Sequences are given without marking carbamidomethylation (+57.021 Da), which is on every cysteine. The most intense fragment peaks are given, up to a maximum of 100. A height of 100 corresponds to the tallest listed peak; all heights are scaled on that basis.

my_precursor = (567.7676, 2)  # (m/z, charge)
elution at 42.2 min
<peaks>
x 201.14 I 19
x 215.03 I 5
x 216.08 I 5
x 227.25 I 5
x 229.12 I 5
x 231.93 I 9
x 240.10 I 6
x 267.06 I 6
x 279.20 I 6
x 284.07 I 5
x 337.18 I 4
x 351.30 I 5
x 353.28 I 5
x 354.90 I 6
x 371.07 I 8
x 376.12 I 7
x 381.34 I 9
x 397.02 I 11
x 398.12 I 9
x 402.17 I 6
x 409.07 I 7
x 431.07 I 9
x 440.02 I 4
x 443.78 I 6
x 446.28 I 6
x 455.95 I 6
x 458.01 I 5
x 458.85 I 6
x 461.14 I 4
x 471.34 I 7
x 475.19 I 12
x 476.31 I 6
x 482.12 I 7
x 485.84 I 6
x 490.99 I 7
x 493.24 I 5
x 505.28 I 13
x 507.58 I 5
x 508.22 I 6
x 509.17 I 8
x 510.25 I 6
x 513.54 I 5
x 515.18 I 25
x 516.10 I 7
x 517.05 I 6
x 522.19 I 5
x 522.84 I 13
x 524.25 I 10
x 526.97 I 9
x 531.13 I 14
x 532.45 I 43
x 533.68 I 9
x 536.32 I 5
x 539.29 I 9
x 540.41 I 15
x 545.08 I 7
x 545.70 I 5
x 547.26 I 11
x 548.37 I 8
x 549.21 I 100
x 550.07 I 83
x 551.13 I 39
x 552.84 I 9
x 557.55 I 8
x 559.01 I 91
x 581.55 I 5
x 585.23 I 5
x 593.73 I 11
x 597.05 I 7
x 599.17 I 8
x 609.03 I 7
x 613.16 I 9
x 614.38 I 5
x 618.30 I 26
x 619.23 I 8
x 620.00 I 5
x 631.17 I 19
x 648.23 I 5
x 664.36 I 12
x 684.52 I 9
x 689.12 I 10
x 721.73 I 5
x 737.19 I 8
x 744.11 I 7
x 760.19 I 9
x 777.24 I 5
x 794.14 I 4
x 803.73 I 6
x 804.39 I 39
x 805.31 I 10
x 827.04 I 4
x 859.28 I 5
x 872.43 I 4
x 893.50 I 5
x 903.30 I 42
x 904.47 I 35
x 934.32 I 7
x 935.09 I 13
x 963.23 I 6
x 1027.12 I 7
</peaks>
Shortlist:
- ACVDAGWVEK - 99%
PTMs: only the fixed ones
Precursor mass error: +2.7 ppm
Bond coverage: 7 of 9
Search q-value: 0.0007
Protein: Electron transfer flavoprotein subunit alpha (B2M23_01170, A0A0U3GD27)
Location: 249-258
Taxon: Eubacterium limosum
Order not fixed by the main ion series: G6-W7, E9-K10
Fragment ions: 559.01 -> precursor-H2O++, 532.45 -> y9++, 903.30 -> y8+, 804.39 -> y7+, 618.30 -> y5+, 805.31 -> y7+ M+1, 689.12 -> y6+, 231.93 -> b2+, 760.19 -> b7+, 619.23 -> y5+ M+1, 859.28 -> b8+

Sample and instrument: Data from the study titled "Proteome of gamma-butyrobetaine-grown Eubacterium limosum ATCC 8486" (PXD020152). The sample under study is from Eubacterium limosum. The sample: strain: ATCC 8486; genome: CP019962.1; material: cells; treatment: gamma-butyrobetaine as growth substrate; dose: 50 mM; medium: defined anaerobic low salt medium. The enzyme used for digestion was trypsin. Instrument used: Orbitrap Fusion. Fragments were measured at unit resolution, so match them within 0.5 m/z.